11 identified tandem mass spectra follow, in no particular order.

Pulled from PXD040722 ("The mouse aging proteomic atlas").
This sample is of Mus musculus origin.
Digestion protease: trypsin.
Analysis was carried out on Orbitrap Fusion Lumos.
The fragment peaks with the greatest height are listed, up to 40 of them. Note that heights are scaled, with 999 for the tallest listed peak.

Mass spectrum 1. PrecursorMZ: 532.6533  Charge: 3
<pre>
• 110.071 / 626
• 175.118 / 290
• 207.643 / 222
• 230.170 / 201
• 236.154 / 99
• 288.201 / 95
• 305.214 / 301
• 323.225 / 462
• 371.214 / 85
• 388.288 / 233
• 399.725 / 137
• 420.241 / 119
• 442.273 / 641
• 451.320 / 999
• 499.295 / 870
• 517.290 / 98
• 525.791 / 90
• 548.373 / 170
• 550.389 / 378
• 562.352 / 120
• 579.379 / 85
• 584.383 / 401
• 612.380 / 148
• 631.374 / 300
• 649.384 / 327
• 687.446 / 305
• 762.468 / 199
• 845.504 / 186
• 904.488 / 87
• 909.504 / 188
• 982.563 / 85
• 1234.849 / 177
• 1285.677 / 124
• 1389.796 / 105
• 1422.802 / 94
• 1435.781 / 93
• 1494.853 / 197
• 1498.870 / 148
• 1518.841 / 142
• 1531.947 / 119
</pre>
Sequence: (+304.21)-GISSIM(+15.99)HVK(+304.21) [99%]
Matched intensity: 41%
Peak assignments:
<pre>
• 110.071 / 626 (immonium H)
• 175.118 / 290 (?)
• 207.643 / 222 (?)
• 230.170 / 201 (?)
• 236.154 / 99 (?)
• 288.201 / 95 (?)
• 305.214 / 301 (tag ion)
• 323.225 / 462 (?)
• 371.214 / 85 (?)
• 388.288 / 233 (?)
• 399.725 / 137 (?)
• 420.241 / 119 (?)
• 442.273 / 641 (?)
• 451.320 / 999 (y_1)
• 499.295 / 870 (?)
• 517.290 / 98 (?)
• 525.791 / 90 (?)
• 548.373 / 170 (?)
• 550.389 / 378 (y_2)
• 562.352 / 120 (b_3)
• 579.379 / 85 (?)
• 584.383 / 401 (?)
• 612.380 / 148 (?)
• 631.374 / 300 (b_4-H2O)
• 649.384 / 327 (b_4)
• 687.446 / 305 (y_3)
• 762.468 / 199 (b_5)
• 845.504 / 186 (b_6-CH4SO)
• 904.488 / 87 (?)
• 909.504 / 188 (b_6)
• 982.563 / 85 (b_7-CH4SO)
• 1234.849 / 177 (?)
• 1285.677 / 124 (?)
• 1389.796 / 105 (?)
• 1422.802 / 94 (?)
• 1435.781 / 93 (?)
• 1494.853 / 197 (?)
• 1498.870 / 148 (?)
• 1518.841 / 142 (?)
• 1531.947 / 119 (?)
</pre>

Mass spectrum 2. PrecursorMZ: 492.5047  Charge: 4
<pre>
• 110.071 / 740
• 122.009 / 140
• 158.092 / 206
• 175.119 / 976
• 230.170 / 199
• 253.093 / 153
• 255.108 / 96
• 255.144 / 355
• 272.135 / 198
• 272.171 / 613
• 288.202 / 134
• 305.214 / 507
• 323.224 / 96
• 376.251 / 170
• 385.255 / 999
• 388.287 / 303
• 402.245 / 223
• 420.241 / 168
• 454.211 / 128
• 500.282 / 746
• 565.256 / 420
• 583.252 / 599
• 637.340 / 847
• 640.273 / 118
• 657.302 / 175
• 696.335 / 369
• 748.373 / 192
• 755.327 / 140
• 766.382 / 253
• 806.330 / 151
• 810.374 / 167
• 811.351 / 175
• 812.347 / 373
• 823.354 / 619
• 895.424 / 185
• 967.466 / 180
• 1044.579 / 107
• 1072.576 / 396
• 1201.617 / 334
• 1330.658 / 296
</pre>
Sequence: [+304.2071]-ADC[+45.9877]K[+304.2071]EEHDIPR [90%]
Peak assignments:
<pre>
• 110.071 / 740 (immonium H)
• 122.009 / 140 (?)
• 158.092 / 206 (y_1-NH3)
• 175.119 / 976 (y_1)
• 230.170 / 199 (?)
• 253.093 / 153 (int(HD))
• 255.108 / 96 (?)
• 255.144 / 355 (y_2-NH3)
• 272.135 / 198 (?)
• 272.171 / 613 (y_2)
• 288.202 / 134 (?)
• 305.214 / 507 (tag ion)
• 323.224 / 96 (?)
• 376.251 / 170 (b_1)
• 385.255 / 999 (y_3)
• 388.287 / 303 (?)
• 402.245 / 223 (?)
• 420.241 / 168 (?)
• 454.211 / 128 (?)
• 500.282 / 746 (y_4)
• 565.256 / 420 (?)
• 583.252 / 599 (?)
• 637.340 / 847 (y_5)
• 640.273 / 118 (b_3)
• 657.302 / 175 (?)
• 696.335 / 369 (?)
• 748.373 / 192 (y_6-H2O)
• 755.327 / 140 (?)
• 766.382 / 253 (y_6)
• 806.330 / 151 (?)
• 810.374 / 167 (?)
• 811.351 / 175 (?)
• 812.347 / 373 (?)
• 823.354 / 619 (?)
• 895.424 / 185 (y_7)
• 967.466 / 180 (?)
• 1044.579 / 107 (a_4)
• 1072.576 / 396 (b_4)
• 1201.617 / 334 (b_5)
• 1330.658 / 296 (b_6)
</pre>

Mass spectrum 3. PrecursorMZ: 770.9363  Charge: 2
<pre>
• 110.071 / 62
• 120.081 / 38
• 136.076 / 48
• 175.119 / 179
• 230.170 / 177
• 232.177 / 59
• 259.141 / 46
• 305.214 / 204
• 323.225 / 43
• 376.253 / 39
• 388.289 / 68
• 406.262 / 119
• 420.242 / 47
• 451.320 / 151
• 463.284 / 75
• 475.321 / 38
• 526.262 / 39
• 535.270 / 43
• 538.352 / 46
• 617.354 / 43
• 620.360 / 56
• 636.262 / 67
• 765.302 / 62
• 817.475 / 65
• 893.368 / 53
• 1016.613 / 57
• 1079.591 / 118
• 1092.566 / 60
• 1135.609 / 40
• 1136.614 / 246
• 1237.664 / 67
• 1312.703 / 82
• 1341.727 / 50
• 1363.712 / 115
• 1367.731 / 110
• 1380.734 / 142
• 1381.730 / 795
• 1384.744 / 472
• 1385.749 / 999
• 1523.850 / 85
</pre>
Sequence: (+304.21)-TGPGLSVVSYTR [90%]
Matched intensity: 16%
Peak assignments:
<pre>
• 110.071 / 62 (?)
• 120.081 / 38 (?)
• 136.076 / 48 (immonium Y)
• 175.119 / 179 (y_1)
• 230.170 / 177 (?)
• 232.177 / 59 (?)
• 259.141 / 46 (y_2-NH3)
• 305.214 / 204 (tag ion)
• 323.225 / 43 (?)
• 376.253 / 39 (?)
• 388.289 / 68 (?)
• 406.262 / 119 (b_1)
• 420.242 / 47 (?)
• 451.320 / 151 (?)
• 463.284 / 75 (b_2)
• 475.321 / 38 (?)
• 526.262 / 39 (y_4)
• 535.270 / 43 (?)
• 538.352 / 46 (?)
• 617.354 / 43 (b_4)
• 620.360 / 56 (?)
• 636.262 / 67 (?)
• 765.302 / 62 (?)
• 817.475 / 65 (b_6)
• 893.368 / 53 (?)
• 1016.613 / 57 (?)
• 1079.591 / 118 (?)
• 1092.566 / 60 (?)
• 1135.609 / 40 (y_11)
• 1136.614 / 246 (?)
• 1237.664 / 67 (?)
• 1312.703 / 82 (?)
• 1341.727 / 50 (?)
• 1363.712 / 115 (?)
• 1367.731 / 110 (?)
• 1380.734 / 142 (?)
• 1381.730 / 795 (?)
• 1384.744 / 472 (?)
• 1385.749 / 999 (?)
• 1523.850 / 85 (?)
</pre>

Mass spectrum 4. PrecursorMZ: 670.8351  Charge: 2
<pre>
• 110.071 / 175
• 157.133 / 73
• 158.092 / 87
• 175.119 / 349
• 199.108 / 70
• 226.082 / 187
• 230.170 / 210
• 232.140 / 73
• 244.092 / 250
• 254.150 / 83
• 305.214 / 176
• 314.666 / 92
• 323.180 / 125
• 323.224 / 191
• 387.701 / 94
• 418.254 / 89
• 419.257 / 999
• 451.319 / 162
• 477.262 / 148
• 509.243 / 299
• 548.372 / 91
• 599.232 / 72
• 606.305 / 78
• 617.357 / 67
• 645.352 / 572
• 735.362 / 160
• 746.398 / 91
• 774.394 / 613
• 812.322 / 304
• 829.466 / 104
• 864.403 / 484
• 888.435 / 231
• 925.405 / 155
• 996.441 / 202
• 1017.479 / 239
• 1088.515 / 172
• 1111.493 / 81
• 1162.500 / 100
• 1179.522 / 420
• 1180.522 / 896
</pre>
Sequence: [+304.2071]-GDEC[+45.9877]GLALGR [90%]
Peak assignments:
<pre>
• 110.071 / 175 (?)
• 157.133 / 73 (?)
• 158.092 / 87 (y_1-NH3)
• 175.119 / 349 (y_1)
• 199.108 / 70 (?)
• 226.082 / 187 (?)
• 230.170 / 210 (?)
• 232.140 / 73 (y_2)
• 244.092 / 250 (?)
• 254.150 / 83 (?)
• 305.214 / 176 (tag ion)
• 314.666 / 92 (?)
• 323.180 / 125 (?)
• 323.224 / 191 (?)
• 387.701 / 94 (?)
• 418.254 / 89 (?)
• 419.257 / 999 (?)
• 451.319 / 162 (?)
• 477.262 / 148 (b_2)
• 509.243 / 299 (?)
• 548.372 / 91 (?)
• 599.232 / 72 (?)
• 606.305 / 78 (b_3)
• 617.357 / 67 (?)
• 645.352 / 572 (?)
• 735.362 / 160 (y_7)
• 746.398 / 91 (?)
• 774.394 / 613 (?)
• 812.322 / 304 (b_5)
• 829.466 / 104 (?)
• 864.403 / 484 (y_8)
• 888.435 / 231 (?)
• 925.405 / 155 (b_6)
• 996.441 / 202 (b_7)
• 1017.479 / 239 (?)
• 1088.515 / 172 (?)
• 1111.493 / 81 (?)
• 1162.500 / 100 (?)
• 1179.522 / 420 (?)
• 1180.522 / 896 (?)
</pre>

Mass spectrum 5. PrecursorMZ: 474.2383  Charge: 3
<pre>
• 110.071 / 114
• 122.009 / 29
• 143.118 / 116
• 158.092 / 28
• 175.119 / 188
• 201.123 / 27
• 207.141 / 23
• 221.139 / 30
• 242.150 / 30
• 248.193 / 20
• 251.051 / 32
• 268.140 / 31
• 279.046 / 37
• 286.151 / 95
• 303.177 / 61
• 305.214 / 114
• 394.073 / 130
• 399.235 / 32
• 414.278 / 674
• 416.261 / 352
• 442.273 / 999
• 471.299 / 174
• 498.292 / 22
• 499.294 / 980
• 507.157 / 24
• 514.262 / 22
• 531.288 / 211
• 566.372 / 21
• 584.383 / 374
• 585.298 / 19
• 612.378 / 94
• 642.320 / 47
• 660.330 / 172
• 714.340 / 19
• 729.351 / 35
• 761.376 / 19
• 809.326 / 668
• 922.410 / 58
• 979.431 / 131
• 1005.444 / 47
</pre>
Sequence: [+304.2071]-HGIC[+45.9877]EDLQR [90%]
Peak assignments:
<pre>
• 110.071 / 114 (immonium H)
• 122.009 / 29 (?)
• 143.118 / 116 (?)
• 158.092 / 28 (y_1-NH3)
• 175.119 / 188 (y_1)
• 201.123 / 27 (?)
• 207.141 / 23 (?)
• 221.139 / 30 (?)
• 242.150 / 30 (int(LQ))
• 248.193 / 20 (?)
• 251.051 / 32 (int(C[+45.9877]E-CO))
• 268.140 / 31 (?)
• 279.046 / 37 (int(C[+45.9877]E))
• 286.151 / 95 (y_2-NH3)
• 303.177 / 61 (y_2)
• 305.214 / 114 (tag ion)
• 394.073 / 130 (int(C[+45.9877]ED))
• 399.235 / 32 (y_3-NH3)
• 414.278 / 674 (a_1)
• 416.261 / 352 (y_3)
• 442.273 / 999 (b_1)
• 471.299 / 174 (a_2)
• 498.292 / 22 (?)
• 499.294 / 980 (b_2)
• 507.157 / 24 (int(IC[+45.9877]ED))
• 514.262 / 22 (y_4-NH3)
• 531.288 / 211 (y_4)
• 566.372 / 21 (?)
• 584.383 / 374 (a_3)
• 585.298 / 19 (?)
• 612.378 / 94 (b_3)
• 642.320 / 47 (y_5-H2O)
• 660.330 / 172 (y_5)
• 714.340 / 19 (?)
• 729.351 / 35 (?)
• 761.376 / 19 (b_4)
• 809.326 / 668 (y_6)
• 922.410 / 58 (y_7)
• 979.431 / 131 (y_8)
• 1005.444 / 47 (b_6)
</pre>

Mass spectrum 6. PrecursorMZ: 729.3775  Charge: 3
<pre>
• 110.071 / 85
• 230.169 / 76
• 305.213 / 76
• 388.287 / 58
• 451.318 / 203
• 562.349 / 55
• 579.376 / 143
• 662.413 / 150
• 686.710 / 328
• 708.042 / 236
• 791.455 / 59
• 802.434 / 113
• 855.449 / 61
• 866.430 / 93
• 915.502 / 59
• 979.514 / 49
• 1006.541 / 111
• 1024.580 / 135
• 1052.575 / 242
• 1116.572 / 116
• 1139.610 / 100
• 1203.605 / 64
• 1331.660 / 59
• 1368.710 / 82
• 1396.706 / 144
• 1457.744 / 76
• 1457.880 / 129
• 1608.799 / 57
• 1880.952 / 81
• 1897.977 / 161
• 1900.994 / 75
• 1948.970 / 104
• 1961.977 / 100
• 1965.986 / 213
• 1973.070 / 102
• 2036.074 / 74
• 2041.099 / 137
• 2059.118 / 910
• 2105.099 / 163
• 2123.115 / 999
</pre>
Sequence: (+304.21)-RM(+15.99)EELHSQEM(+15.99)QK(+304.21) [90%]
Matched intensity: 34%
Peak assignments:
<pre>
• 110.071 / 85 (immonium H)
• 230.169 / 76 (?)
• 305.213 / 76 (tag ion)
• 388.287 / 58 (?)
• 451.318 / 203 (y_1)
• 562.349 / 55 (y_2-NH3)
• 579.376 / 143 (y_2)
• 662.413 / 150 (y_3-CH4SO)
• 686.710 / 328 (?)
• 708.042 / 236 (p-CH4SO+++)
• 791.455 / 59 (y_4-CH4SO)
• 802.434 / 113 (b_4-CH4SO)
• 855.449 / 61 (y_4)
• 866.430 / 93 (b_4)
• 915.502 / 59 (?)
• 979.514 / 49 (b_5)
• 1006.541 / 111 (y_6-CH4SO)
• 1024.580 / 135 (?)
• 1052.575 / 242 (b_6-CH4SO)
• 1116.572 / 116 (b_6)
• 1139.610 / 100 (b_7-CH4SO)
• 1203.605 / 64 (b_7)
• 1331.660 / 59 (b_8)
• 1368.710 / 82 (?)
• 1396.706 / 144 (b_9-CH4SO)
• 1457.744 / 76 (?)
• 1457.880 / 129 (?)
• 1608.799 / 57 (?)
• 1880.952 / 81 (?)
• 1897.977 / 161 (?)
• 1900.994 / 75 (?)
• 1948.970 / 104 (?)
• 1961.977 / 100 (?)
• 1965.986 / 213 (?)
• 1973.070 / 102 (?)
• 2036.074 / 74 (?)
• 2041.099 / 137 (?)
• 2059.118 / 910 (?)
• 2105.099 / 163 (?)
• 2123.115 / 999 (?)
</pre>

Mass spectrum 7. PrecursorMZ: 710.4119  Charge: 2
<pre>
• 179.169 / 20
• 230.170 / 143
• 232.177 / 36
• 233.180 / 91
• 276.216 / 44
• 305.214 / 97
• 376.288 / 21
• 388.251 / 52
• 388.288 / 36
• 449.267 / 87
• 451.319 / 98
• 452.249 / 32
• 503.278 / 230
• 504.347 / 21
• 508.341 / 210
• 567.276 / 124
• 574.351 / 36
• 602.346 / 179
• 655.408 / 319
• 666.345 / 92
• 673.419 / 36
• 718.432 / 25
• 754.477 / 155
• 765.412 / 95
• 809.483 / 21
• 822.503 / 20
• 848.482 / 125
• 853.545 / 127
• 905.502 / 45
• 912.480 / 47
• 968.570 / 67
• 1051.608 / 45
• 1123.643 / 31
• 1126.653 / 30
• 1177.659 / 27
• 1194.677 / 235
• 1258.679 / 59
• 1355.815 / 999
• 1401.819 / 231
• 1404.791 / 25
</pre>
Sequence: (+304.21)-M(+15.99)DVVFGK(+304.21) [99%]
Matched intensity: 46%
Peak assignments:
<pre>
• 179.169 / 20 (?)
• 230.170 / 143 (?)
• 232.177 / 36 (?)
• 233.180 / 91 (?)
• 276.216 / 44 (?)
• 305.214 / 97 (tag ion)
• 376.288 / 21 (?)
• 388.251 / 52 (?)
• 388.288 / 36 (?)
• 449.267 / 87 (?)
• 451.319 / 98 (y_1)
• 452.249 / 32 (b_1)
• 503.278 / 230 (b_2-CH4SO)
• 504.347 / 21 (?)
• 508.341 / 210 (y_2)
• 567.276 / 124 (b_2)
• 574.351 / 36 (?)
• 602.346 / 179 (b_3-CH4SO)
• 655.408 / 319 (y_3)
• 666.345 / 92 (b_3)
• 673.419 / 36 (?)
• 718.432 / 25 (?)
• 754.477 / 155 (y_4)
• 765.412 / 95 (b_4)
• 809.483 / 21 (?)
• 822.503 / 20 (?)
• 848.482 / 125 (b_5-CH4SO)
• 853.545 / 127 (y_5)
• 905.502 / 45 (b_6-CH4SO)
• 912.480 / 47 (b_5)
• 968.570 / 67 (y_6)
• 1051.608 / 45 (?)
• 1123.643 / 31 (?)
• 1126.653 / 30 (?)
• 1177.659 / 27 (?)
• 1194.677 / 235 (?)
• 1258.679 / 59 (?)
• 1355.815 / 999 (?)
• 1401.819 / 231 (?)
• 1404.791 / 25 (?)
</pre>

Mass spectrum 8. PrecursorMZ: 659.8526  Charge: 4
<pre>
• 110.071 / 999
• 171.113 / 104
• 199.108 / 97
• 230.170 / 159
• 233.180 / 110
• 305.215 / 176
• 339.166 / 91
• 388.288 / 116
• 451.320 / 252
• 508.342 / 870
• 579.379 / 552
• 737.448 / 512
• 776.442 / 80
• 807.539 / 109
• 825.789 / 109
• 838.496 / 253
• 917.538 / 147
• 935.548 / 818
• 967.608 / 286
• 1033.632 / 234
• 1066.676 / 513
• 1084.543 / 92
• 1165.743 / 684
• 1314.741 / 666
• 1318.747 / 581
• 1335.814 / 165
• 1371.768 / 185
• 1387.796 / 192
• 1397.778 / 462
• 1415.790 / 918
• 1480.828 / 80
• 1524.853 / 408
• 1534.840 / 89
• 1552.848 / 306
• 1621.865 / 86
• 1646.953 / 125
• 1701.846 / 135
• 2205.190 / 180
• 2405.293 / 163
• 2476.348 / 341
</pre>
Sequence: [+304.2071]-TK[+304.2071]EVVC[+45.9877]THC[+45.9877]PTGTAGK[+304.2071] [90%]
Peak assignments:
<pre>
• 110.071 / 999 (immonium H)
• 171.113 / 104 (int(PT-CO))
• 199.108 / 97 (int(PT))
• 230.170 / 159 (?)
• 233.180 / 110 (?)
• 305.215 / 176 (tag ion)
• 339.166 / 91 (?)
• 388.288 / 116 (?)
• 451.320 / 252 (y_1)
• 508.342 / 870 (y_2)
• 579.379 / 552 (y_3)
• 737.448 / 512 (y_5)
• 776.442 / 80 (?)
• 807.539 / 109 (?)
• 825.789 / 109 (?)
• 838.496 / 253 (y_6)
• 917.538 / 147 (y_7-H2O)
• 935.548 / 818 (y_7)
• 967.608 / 286 (b_3)
• 1033.632 / 234 (?)
• 1066.676 / 513 (b_4)
• 1084.543 / 92 (y_8)
• 1165.743 / 684 (b_5)
• 1314.741 / 666 (b_6)
• 1318.747 / 581 (?)
• 1335.814 / 165 (?)
• 1371.768 / 185 (?)
• 1387.796 / 192 (a_7)
• 1397.778 / 462 (b_7-H2O)
• 1415.790 / 918 (b_7)
• 1480.828 / 80 (?)
• 1524.853 / 408 (a_8)
• 1534.840 / 89 (b_8-H2O)
• 1552.848 / 306 (b_8)
• 1621.865 / 86 (?)
• 1646.953 / 125 (?)
• 1701.846 / 135 (b_9)
• 2205.190 / 180 (?)
• 2405.293 / 163 (?)
• 2476.348 / 341 (?)
</pre>

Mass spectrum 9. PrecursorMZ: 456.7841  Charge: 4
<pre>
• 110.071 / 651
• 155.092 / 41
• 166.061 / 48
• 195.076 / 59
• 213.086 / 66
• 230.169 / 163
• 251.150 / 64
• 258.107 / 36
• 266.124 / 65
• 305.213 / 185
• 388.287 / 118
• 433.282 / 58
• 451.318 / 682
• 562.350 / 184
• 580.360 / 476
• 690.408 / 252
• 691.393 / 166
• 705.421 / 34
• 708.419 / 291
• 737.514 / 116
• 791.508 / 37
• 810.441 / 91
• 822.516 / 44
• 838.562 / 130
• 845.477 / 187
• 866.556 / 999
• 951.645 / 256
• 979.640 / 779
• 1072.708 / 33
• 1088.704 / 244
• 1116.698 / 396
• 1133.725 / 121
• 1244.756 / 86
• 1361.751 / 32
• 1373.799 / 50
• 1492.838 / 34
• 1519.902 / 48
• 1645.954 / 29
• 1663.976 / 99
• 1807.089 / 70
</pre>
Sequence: (+304.21)-K(+304.21)EIHQEK(+304.21) [99%]
Matched intensity: 84%
Peak assignments:
<pre>
• 110.071 / 651 (immonium H)
• 155.092 / 41 (?)
• 166.061 / 48 (?)
• 195.076 / 59 (?)
• 213.086 / 66 (?)
• 230.169 / 163 (?)
• 251.150 / 64 (int(IH))
• 258.107 / 36 (int(QE))
• 266.124 / 65 (int(HQ))
• 305.213 / 185 (tag ion)
• 388.287 / 118 (?)
• 433.282 / 58 (?)
• 451.318 / 682 (y_1)
• 562.350 / 184 (y_2-H2O)
• 580.360 / 476 (y_2)
• 690.408 / 252 (y_3-H2O)
• 691.393 / 166 (y_3-NH3)
• 705.421 / 34 (?)
• 708.419 / 291 (y_3)
• 737.514 / 116 (b_1)
• 791.508 / 37 (?)
• 810.441 / 91 (?)
• 822.516 / 44 (?)
• 838.562 / 130 (a_2)
• 845.477 / 187 (y_4)
• 866.556 / 999 (b_2)
• 951.645 / 256 (a_3)
• 979.640 / 779 (b_3)
• 1072.708 / 33 (?)
• 1088.704 / 244 (a_4)
• 1116.698 / 396 (b_4)
• 1133.725 / 121 (?)
• 1244.756 / 86 (b_5)
• 1361.751 / 32 (?)
• 1373.799 / 50 (b_6)
• 1492.838 / 34 (?)
• 1519.902 / 48 (?)
• 1645.954 / 29 (?)
• 1663.976 / 99 (?)
• 1807.089 / 70 (?)
</pre>

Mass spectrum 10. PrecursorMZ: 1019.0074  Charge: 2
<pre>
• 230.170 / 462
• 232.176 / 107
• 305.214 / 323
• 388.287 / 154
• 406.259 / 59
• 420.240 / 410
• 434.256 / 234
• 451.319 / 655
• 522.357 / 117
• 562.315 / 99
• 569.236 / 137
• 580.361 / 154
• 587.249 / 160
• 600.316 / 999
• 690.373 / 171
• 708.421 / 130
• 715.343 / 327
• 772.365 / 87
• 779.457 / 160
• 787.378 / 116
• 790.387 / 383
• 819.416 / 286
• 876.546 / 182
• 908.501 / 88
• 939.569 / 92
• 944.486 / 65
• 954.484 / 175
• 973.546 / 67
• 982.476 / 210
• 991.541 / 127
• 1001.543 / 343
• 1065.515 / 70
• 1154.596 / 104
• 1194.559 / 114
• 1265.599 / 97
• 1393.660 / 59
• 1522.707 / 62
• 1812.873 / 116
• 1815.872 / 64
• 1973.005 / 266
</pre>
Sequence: (+304.21)-EQQEYM(+15.99)EAQEK(+304.21) [99%]
Matched intensity: 41%
Peak assignments:
<pre>
• 230.170 / 462 (?)
• 232.176 / 107 (?)
• 305.214 / 323 (tag ion)
• 388.287 / 154 (?)
• 406.259 / 59 (a_1)
• 420.240 / 410 (?)
• 434.256 / 234 (b_1)
• 451.319 / 655 (y_1)
• 522.357 / 117 (?)
• 562.315 / 99 (b_2)
• 569.236 / 137 (?)
• 580.361 / 154 (y_2)
• 587.249 / 160 (?)
• 600.316 / 999 (?)
• 690.373 / 171 (b_3)
• 708.421 / 130 (y_3)
• 715.343 / 327 (?)
• 772.365 / 87 (?)
• 779.457 / 160 (y_4)
• 787.378 / 116 (?)
• 790.387 / 383 (?)
• 819.416 / 286 (b_4)
• 876.546 / 182 (?)
• 908.501 / 88 (y_5)
• 939.569 / 92 (?)
• 944.486 / 65 (?)
• 954.484 / 175 (a_5)
• 973.546 / 67 (?)
• 982.476 / 210 (b_5)
• 991.541 / 127 (y_6-CH4SO)
• 1001.543 / 343 (?)
• 1065.515 / 70 (b_6-CH4SO)
• 1154.596 / 104 (y_7-CH4SO)
• 1194.559 / 114 (b_7-CH4SO)
• 1265.599 / 97 (b_8-CH4SO)
• 1393.660 / 59 (b_9-CH4SO)
• 1522.707 / 62 (?)
• 1812.873 / 116 (?)
• 1815.872 / 64 (?)
• 1973.005 / 266 (?)
</pre>

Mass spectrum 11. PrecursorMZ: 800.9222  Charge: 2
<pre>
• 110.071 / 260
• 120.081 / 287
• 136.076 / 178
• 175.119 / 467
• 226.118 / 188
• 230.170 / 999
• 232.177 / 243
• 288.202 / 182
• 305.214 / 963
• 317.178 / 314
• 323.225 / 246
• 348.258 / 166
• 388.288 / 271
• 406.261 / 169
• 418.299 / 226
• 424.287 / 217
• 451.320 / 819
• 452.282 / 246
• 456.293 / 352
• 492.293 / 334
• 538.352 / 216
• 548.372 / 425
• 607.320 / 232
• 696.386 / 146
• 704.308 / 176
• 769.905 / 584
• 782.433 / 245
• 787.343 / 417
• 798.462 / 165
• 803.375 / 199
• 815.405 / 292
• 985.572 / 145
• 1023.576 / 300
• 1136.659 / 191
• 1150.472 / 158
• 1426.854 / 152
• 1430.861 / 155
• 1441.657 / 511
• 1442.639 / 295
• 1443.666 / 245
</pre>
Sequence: [+304.2071]-C[+45.9877]YSVAFEK[+304.2071] [90%]
Peak assignments:
<pre>
• 110.071 / 260 (?)
• 120.081 / 287 (immonium F)
• 136.076 / 178 (immonium Y)
• 175.119 / 467 (?)
• 226.118 / 188 (?)
• 230.170 / 999 (?)
• 232.177 / 243 (?)
• 288.202 / 182 (?)
• 305.214 / 963 (tag ion)
• 317.178 / 314 (?)
• 323.225 / 246 (?)
• 348.258 / 166 (?)
• 388.288 / 271 (?)
• 406.261 / 169 (?)
• 418.299 / 226 (?)
• 424.287 / 217 (?)
• 451.320 / 819 (y_1)
• 452.282 / 246 (?)
• 456.293 / 352 (?)
• 492.293 / 334 (?)
• 538.352 / 216 (?)
• 548.372 / 425 (?)
• 607.320 / 232 (?)
• 696.386 / 146 (?)
• 704.308 / 176 (b_3)
• 769.905 / 584 (?)
• 782.433 / 245 (?)
• 787.343 / 417 (?)
• 798.462 / 165 (y_4)
• 803.375 / 199 (b_4)
• 815.405 / 292 (?)
• 985.572 / 145 (?)
• 1023.576 / 300 (?)
• 1136.659 / 191 (?)
• 1150.472 / 158 (?)
• 1426.854 / 152 (?)
• 1430.861 / 155 (?)
• 1441.657 / 511 (?)
• 1442.639 / 295 (?)
• 1443.666 / 245 (?)
</pre>